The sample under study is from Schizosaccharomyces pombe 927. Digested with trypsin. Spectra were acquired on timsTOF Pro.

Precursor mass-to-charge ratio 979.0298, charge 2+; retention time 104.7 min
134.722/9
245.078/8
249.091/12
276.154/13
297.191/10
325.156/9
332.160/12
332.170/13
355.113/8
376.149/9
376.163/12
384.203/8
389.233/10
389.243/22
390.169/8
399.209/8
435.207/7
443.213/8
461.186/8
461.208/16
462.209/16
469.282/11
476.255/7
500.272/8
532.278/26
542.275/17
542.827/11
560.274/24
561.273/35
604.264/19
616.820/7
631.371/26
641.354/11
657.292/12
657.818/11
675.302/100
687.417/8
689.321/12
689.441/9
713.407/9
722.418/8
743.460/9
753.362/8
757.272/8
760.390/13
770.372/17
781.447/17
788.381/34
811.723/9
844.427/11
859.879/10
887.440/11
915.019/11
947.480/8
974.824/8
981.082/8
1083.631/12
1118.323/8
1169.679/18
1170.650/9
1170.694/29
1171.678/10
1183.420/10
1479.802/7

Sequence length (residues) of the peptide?
17 residues in total.

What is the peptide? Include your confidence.
* ALM(ox)EVDLPSQLIELLEK [near certain, 99%]

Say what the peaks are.
276.154 [y2] | 332.160 [b3] | 389.243 [y3] | 390.169 [LM(ox)E internal] | 461.208 [b4] | 532.278 [a5] | 542.275 [b5-H2O] | 560.274 [b5] | 631.371 [y5] | 657.292 [b6-H2O] | 675.302 [b6] | 760.390 [a7] | 770.372 [b7-H2O] | 788.381 [b7] | 1169.679 [y10] | 1479.802 [y13-NH3]

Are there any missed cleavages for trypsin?
Count: 0.

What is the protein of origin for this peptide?
Probable clathrin heavy chain (chc1, Q10161), residues 990 to 1006.

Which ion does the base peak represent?
The ion b6 accounts for m/z 675.302: the first 6 residues (ALMEVD), charge 1+.

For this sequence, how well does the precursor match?
The m/z should be 979.0317 in theory, so the error is -2.0 ppm.